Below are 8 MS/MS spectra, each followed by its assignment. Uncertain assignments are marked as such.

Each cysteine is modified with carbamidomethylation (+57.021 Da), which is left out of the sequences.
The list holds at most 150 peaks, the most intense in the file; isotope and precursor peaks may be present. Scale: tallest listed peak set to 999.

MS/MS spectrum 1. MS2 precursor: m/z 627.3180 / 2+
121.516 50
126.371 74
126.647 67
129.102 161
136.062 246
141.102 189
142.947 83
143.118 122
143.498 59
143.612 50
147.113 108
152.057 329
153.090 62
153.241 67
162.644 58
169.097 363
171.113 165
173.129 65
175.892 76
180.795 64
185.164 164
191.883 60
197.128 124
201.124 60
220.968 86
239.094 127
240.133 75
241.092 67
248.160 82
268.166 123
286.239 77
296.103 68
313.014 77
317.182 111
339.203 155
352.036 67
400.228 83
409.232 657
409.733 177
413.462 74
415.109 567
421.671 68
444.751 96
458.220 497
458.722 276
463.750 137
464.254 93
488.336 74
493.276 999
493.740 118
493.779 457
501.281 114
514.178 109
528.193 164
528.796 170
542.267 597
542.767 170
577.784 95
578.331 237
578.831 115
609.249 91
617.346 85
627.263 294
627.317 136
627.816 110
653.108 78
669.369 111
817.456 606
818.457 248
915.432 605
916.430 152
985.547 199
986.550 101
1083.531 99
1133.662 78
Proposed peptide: VAPAPFGAKS(+79.97)TK 0.85; alternatively VAPAPFGAKST(+79.97)K 0.15
Too few site-determining ions to place the modification firmly.
Calculated monoisotopic mass: 1252.6217 Da
Precursor error: -0.2 ppm
Order taken from the database: P5-S10
Annotation for the first candidate:
129.102  y1-H2O
141.102  int. AP-CO
143.118  a2
147.113  y1
169.097  int. AP
171.113  b2
240.133  int. APA
248.160  y2
268.166  b3
296.103  int. KS(+79.97)
317.182  y3-H3PO4
339.203  b4
409.232  y8-H3PO4++
409.733  y8-H3PO4++ isotope
444.751  y9-H3PO4++
458.220  y8++
458.722  y8++ isotope
493.276  y10-H3PO4++
493.740  y9++
493.779  y10-H3PO4++ isotope
501.281  int. PFGAK
528.796  y11-H3PO4++
542.267  y10++
542.767  y10++ isotope
577.784  y11++
578.331  precursor-H3PO4++
578.831  precursor-H3PO4++ isotope
627.317  precursor++
627.816  precursor++ isotope
817.456  y8-H3PO4
818.457  y8-H3PO4 isotope
915.432  y8
916.430  y8 isotope
985.547  y10-H3PO4
986.550  y10-H3PO4 isotope
1083.531  y10

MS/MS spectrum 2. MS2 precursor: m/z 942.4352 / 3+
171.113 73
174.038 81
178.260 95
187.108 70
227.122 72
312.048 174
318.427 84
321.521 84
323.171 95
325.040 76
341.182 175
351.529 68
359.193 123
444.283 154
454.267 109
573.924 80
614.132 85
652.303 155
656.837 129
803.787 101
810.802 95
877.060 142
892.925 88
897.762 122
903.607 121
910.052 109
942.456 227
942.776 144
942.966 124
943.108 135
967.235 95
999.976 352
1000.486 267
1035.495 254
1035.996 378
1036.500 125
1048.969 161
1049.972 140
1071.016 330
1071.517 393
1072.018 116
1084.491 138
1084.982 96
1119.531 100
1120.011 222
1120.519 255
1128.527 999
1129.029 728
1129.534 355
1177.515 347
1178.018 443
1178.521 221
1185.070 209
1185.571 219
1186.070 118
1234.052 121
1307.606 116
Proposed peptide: unassigned

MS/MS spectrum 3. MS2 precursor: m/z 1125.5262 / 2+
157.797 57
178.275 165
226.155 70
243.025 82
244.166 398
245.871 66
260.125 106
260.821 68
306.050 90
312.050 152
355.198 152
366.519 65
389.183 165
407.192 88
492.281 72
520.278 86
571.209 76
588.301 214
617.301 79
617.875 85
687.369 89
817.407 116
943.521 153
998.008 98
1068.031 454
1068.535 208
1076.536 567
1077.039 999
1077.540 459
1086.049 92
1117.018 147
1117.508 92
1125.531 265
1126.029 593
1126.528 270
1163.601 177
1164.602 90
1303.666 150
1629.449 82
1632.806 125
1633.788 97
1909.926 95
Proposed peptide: none found

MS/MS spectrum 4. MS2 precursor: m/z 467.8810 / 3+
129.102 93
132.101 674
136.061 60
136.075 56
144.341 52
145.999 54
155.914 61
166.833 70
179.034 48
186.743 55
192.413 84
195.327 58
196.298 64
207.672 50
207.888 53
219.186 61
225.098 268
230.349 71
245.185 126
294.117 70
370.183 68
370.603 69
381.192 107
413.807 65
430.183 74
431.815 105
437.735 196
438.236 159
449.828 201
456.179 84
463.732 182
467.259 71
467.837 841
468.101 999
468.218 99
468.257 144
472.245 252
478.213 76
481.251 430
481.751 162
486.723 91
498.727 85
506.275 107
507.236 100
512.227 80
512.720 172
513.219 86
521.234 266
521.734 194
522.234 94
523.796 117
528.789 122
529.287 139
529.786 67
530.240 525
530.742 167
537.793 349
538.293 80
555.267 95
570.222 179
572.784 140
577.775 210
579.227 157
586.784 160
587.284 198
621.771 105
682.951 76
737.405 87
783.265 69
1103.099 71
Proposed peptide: SHS(+79.97)RKNS(+79.97)LSLL 0.80; alternatively S(+79.97)HSRKNS(+79.97)LSLL 0.15
Too few site-determining ions to place the modification firmly.
Annotation for the first candidate:
132.101  y1
225.098  b2
245.185  y2
294.117  b3-H3PO4
430.183  b7-H3PO4++
486.723  b8-H3PO4++
530.240  b9-H3PO4++
530.742  b9-H3PO4++ isotope
570.222  b9-H2O++
579.227  b9++
586.784  b10-H3PO4++
587.284  b10-H3PO4++ isotope

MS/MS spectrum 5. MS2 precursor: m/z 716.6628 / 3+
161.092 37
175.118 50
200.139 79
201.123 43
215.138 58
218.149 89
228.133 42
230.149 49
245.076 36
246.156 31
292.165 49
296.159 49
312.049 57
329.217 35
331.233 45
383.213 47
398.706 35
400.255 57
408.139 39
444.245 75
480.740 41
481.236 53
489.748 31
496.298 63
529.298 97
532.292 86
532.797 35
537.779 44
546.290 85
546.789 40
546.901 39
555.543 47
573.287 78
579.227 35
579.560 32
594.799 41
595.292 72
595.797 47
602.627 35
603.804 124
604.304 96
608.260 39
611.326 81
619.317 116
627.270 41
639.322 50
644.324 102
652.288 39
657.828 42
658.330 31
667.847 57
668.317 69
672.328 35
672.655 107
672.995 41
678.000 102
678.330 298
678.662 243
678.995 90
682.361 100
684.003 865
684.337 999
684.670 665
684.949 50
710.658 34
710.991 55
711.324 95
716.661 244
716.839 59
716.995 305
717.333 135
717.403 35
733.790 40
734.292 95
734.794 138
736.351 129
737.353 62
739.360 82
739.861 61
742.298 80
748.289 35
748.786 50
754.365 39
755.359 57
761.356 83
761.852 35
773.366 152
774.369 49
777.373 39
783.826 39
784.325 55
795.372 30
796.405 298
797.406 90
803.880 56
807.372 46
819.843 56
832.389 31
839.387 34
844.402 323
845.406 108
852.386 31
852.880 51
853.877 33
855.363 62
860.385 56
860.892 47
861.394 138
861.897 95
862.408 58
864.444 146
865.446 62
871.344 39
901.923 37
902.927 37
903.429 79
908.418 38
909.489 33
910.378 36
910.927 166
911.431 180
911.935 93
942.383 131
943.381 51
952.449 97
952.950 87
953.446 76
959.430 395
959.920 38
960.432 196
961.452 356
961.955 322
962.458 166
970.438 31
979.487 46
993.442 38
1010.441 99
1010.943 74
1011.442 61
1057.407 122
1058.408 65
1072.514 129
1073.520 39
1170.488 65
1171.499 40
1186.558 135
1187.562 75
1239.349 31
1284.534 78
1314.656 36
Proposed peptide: KTVDEYKNLDAEDES(+79.97)LAK 0.99
Calculated monoisotopic mass: 2146.9671 Da
Precursor error: -0.3 ppm
Order taken from the database: E14-S15, A17-K18
Annotation:
200.139  y2-H2O
201.123  y2-NH3
218.149  y2
228.133  int. NL
230.149  b2
245.076  int. DE
292.165  int. YK
329.217  b3
331.233  y3
400.255  y4-H3PO4
408.139  int. DEY
444.245  b4
480.740  b8-H2O++
481.236  b8-NH3++
489.748  b8++
529.298  y5-H3PO4
537.779  b9-NH3++
546.290  b9++
546.789  b9++ isotope
573.287  b5
594.799  b10-H2O++
595.292  b10-NH3++
595.797  b10-NH3++ isotope
603.804  b10++
604.304  b10++ isotope
627.270  y5
639.322  b11++
644.324  y6-H3PO4
657.828  y12-H3PO4++
658.330  y12-H3PO4++ isotope
684.003  precursor-H3PO4+++
684.337  precursor-H3PO4+++ isotope
684.670  precursor-H3PO4+++ 2nd isotope
710.658  precursor-H2O+++
710.991  precursor-NH3+++
711.324  precursor-NH3+++ isotope
716.661  precursor+++
716.995  precursor+++ isotope
717.333  precursor+++ 2nd isotope
736.351  b6
737.353  b6 isotope
739.360  y13-H3PO4++
739.861  y13-H3PO4++ isotope
742.298  y6
761.356  b13++
761.852  b13++ isotope
773.366  y7-H3PO4
774.369  y7-H3PO4 isotope
803.880  y14-H3PO4++
844.402  y8-H3PO4
845.406  y8-H3PO4 isotope
860.385  b15-H3PO4++
860.892  b15-H3PO4++ isotope
861.394  y15-H3PO4++
861.897  y15-H3PO4++ isotope
862.408  y15-H3PO4++ 2nd isotope
864.444  b7
865.446  b7 isotope
871.344  y7
910.378  y15++
910.927  y16-H3PO4++
911.431  y16-H3PO4++ isotope
911.935  y16-H3PO4++ 2nd isotope
942.383  y8
943.381  y8 isotope
952.449  b17-H3PO4++
952.950  b17-H3PO4++ isotope
953.446  b17-H3PO4++ 2nd isotope
959.430  y9-H3PO4
959.920  y16++
960.432  y9-H3PO4 isotope
1010.441  y17++
1010.943  y17++ isotope
1011.442  y17++ 2nd isotope
1057.407  y9
1058.408  y9 isotope
1072.514  y10-H3PO4
1073.520  y10-H3PO4 isotope
1170.488  y10
1171.499  y10 isotope
1186.558  y11-H3PO4
1187.562  y11-H3PO4 isotope
1284.534  y11
1314.656  y12-H3PO4

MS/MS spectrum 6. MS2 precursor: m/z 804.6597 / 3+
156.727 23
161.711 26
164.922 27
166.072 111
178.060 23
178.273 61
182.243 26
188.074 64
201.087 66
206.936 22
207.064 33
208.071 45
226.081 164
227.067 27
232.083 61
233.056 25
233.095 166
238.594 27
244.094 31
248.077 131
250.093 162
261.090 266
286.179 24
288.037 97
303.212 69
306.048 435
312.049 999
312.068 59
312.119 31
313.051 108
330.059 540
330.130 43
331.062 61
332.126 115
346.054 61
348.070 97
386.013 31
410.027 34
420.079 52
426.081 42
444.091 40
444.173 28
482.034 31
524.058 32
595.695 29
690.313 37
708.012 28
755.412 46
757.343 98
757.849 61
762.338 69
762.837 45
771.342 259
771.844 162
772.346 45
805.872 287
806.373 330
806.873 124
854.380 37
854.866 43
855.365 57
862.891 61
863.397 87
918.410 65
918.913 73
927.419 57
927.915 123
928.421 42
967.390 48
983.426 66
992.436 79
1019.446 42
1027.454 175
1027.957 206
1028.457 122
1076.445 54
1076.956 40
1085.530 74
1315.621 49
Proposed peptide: MEAEENPS(+79.97)ETETNDSHLDRK 0.95
Calculated monoisotopic mass: 2410.9584 Da
Precursor error: -0.5 ppm
Order taken from the database: M1-E2, E4-N6, P7-E9, T10-E11, T12-D14, S15-D18, R19-K20
Annotation:
233.095  a2
261.090  b2
303.212  y2
312.119  int. EAE-H2O
330.130  int. EAE
332.126  b3
444.173  int. AEEN
755.412  y6
757.343  y13-H3PO4++
757.849  y13-H3PO4++ isotope
854.866  y14++
855.365  y14++ isotope
862.891  y15-H3PO4++
863.397  y15-H3PO4++ isotope
927.419  y16-H3PO4++
927.915  y16-H3PO4++ isotope
928.421  y16-H3PO4++ 2nd isotope
967.390  y16-H2O++
1027.454  y18-H3PO4++
1027.957  y18-H3PO4++ isotope
1028.457  y18-H3PO4++ 2nd isotope
1076.445  y18++
1076.956  y18++ isotope
1085.530  y9
1315.621  y11

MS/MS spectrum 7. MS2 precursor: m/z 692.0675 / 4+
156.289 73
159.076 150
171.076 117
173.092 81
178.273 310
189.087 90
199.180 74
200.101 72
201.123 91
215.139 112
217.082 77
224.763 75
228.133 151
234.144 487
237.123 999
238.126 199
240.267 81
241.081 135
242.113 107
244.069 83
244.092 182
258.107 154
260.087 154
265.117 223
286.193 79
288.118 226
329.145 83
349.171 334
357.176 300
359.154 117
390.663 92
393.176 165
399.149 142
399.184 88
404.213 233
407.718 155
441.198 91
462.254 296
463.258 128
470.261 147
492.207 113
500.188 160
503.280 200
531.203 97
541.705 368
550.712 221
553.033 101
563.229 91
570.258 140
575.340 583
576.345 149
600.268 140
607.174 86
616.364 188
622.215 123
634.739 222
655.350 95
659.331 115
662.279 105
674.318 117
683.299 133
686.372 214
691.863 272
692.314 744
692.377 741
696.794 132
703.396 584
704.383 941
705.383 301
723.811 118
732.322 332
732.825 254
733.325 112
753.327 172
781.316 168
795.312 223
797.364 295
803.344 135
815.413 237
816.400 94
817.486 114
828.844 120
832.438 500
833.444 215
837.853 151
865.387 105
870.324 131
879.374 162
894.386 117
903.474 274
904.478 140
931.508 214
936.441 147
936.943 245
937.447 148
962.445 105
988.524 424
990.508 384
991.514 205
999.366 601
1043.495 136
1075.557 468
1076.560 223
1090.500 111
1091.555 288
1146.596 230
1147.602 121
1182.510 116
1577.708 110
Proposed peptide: TYQGTEDVS(+79.97)DARSAITSAQELLDSK 0.85; alternatively TYQGTEDVSDARS(+79.97)AITSAQELLDSK 0.15
Too few site-determining ions to place the modification firmly.
Calculated monoisotopic mass: 2764.2440 Da
Precursor error: -1.1 ppm
Order taken from the database: T1-Y2, G4-E6, S9-A14, S24-K25
Annotation for the first candidate:
159.076  int. GT
171.076  int. TS-H2O
189.087  int. TS
200.101  int. AQ
215.139  int. IT
234.144  y2
237.123  a2
238.126  a2 isotope
258.107  int. QE
265.117  b2
288.118  int. GTE
329.145  int. AQE
349.171  y3
393.176  b3
407.718  y7-H2O++
462.254  y4
463.258  y4 isotope
575.340  y5
576.345  y5 isotope
662.279  b6-H2O
686.372  y6-H2O
696.794  b13-H3PO4++
704.383  y6
705.383  y6 isotope
732.322  b14-H3PO4++
732.825  b14-H3PO4++ isotope
733.325  b14-H3PO4++ 2nd isotope
781.316  b14++
795.312  b7
815.413  y7-NH3
828.844  b15-H2O++
832.438  y7
833.444  y7 isotope
837.853  b15++
879.374  b16-H2O++
894.386  b8
903.474  y8
904.478  y8 isotope
936.441  y17++
936.943  y17++ isotope
937.447  y17++ 2nd isotope
990.508  y9
991.514  y9 isotope
1043.495  y19++
1091.555  y10

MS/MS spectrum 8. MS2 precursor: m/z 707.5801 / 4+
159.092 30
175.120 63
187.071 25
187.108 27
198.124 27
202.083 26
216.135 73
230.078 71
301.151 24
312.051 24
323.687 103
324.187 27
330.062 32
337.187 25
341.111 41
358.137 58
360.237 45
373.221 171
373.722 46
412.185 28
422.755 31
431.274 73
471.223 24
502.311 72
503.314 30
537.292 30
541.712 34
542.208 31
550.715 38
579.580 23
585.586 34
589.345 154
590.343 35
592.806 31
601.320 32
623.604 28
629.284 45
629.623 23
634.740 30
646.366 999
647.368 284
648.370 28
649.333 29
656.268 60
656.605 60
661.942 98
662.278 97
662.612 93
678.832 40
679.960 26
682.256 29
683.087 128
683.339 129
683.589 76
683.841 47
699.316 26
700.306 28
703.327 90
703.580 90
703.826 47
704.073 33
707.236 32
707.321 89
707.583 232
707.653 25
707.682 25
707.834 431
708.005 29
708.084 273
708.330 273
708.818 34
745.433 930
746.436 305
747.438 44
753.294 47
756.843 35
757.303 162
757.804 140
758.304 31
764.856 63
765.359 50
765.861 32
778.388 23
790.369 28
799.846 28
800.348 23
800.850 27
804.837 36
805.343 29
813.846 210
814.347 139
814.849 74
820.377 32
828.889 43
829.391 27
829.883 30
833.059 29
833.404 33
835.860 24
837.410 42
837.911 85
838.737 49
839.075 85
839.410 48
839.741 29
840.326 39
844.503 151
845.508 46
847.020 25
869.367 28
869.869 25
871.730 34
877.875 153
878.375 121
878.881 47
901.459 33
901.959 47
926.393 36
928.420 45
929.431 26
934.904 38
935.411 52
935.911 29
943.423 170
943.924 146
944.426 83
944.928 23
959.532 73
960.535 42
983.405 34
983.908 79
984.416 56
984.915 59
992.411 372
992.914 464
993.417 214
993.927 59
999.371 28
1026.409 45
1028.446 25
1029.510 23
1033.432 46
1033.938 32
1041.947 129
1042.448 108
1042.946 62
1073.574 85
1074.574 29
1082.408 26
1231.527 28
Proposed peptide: SKS(+79.97)NANASWKDDELQNDVVGSAAGKR 0.80; alternatively S(+79.97)KSNANASWKDDELQNDVVGSAAGKR 0.15
Too few site-determining ions to place the modification firmly.
Annotation for the first candidate:
159.092  immonium W
175.120  y1
198.124  b2-H2O
202.083  int. ND-CO
216.135  b2
230.078  int. ND
323.687  y7++
324.187  y7++ isotope
358.137  int. QND
360.237  y3
373.221  y8++
373.722  y8++ isotope
422.755  y9++
431.274  y4
471.223  int. LQND
502.311  y5
503.314  y5 isotope
537.292  y11++
585.586  b15+++
589.345  y6
590.343  y6 isotope
592.806  y12-NH3++
601.320  y12++
623.604  b16+++
646.366  y7
647.368  y7 isotope
648.370  y7 2nd isotope
661.942  b17+++
662.278  b17+++ isotope
662.612  b17+++ 2nd isotope
682.256  b6
683.087  precursor-H3PO4++++
683.339  precursor-H3PO4++++ isotope
683.589  precursor-H3PO4++++ 2nd isotope
683.841  precursor-H3PO4++++ 3rd isotope
703.327  precursor-NH3++++
703.580  precursor-NH3++++ isotope
703.826  precursor-NH3++++ 2nd isotope
704.073  precursor-NH3++++ 3rd isotope
707.583  precursor++++
707.834  precursor++++ isotope
708.084  precursor++++ 2nd isotope
708.330  precursor++++ 3rd isotope
745.433  y8
746.436  y8 isotope
747.438  y8 2nd isotope
753.294  b7
757.303  b13++
757.804  b13++ isotope
758.304  b13++ 2nd isotope
764.856  b14-H3PO4++
765.359  b14-H3PO4++ isotope
765.861  b14-H3PO4++ 2nd isotope
804.837  b14-H2O++
805.343  b14-H2O++ isotope
813.846  b14++
814.347  b14++ isotope
814.849  b14++ 2nd isotope
828.889  b15-H3PO4++
829.391  b15-H3PO4++ isotope
829.883  b15-H3PO4++ 2nd isotope
837.410  y16++
840.326  b8
844.503  y9
845.508  y9 isotope
869.367  b15-NH3++
869.869  b15-NH3++ isotope
877.875  b15++
878.375  b15++ isotope
878.881  b15++ 2nd isotope
901.459  y17++
901.959  y17++ isotope
934.904  b16++
935.411  b16++ isotope
935.911  b16++ 2nd isotope
943.423  b17-H3PO4++
943.924  b17-H3PO4++ isotope
944.426  b17-H3PO4++ 2nd isotope
944.928  b17-H3PO4++ 3rd isotope
959.532  y10
960.535  y10 isotope
983.405  b17-H2O++
983.908  b17-H2O++ isotope
984.416  b17-H2O++ 2nd isotope
984.915  b17-H2O++ 3rd isotope
992.411  b17++
992.914  b17++ isotope
993.417  b17++ 2nd isotope
993.927  b17++ 3rd isotope
1026.409  b9
1029.510  y19-NH3++
1033.432  b18-NH3++
1033.938  b18-NH3++ isotope
1041.947  b18++
1042.448  b18++ isotope
1042.946  b18++ 2nd isotope
1073.574  y11
1074.574  y11 isotope

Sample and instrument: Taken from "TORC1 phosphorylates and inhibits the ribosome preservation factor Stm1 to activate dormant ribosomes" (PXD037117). Organisms in this study: Saccharomyces cerevisiae and Homo sapiens. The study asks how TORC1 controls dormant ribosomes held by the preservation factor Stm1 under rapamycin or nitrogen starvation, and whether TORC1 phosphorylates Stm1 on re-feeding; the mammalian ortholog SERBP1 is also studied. Acquired on Orbitrap Fusion Lumos.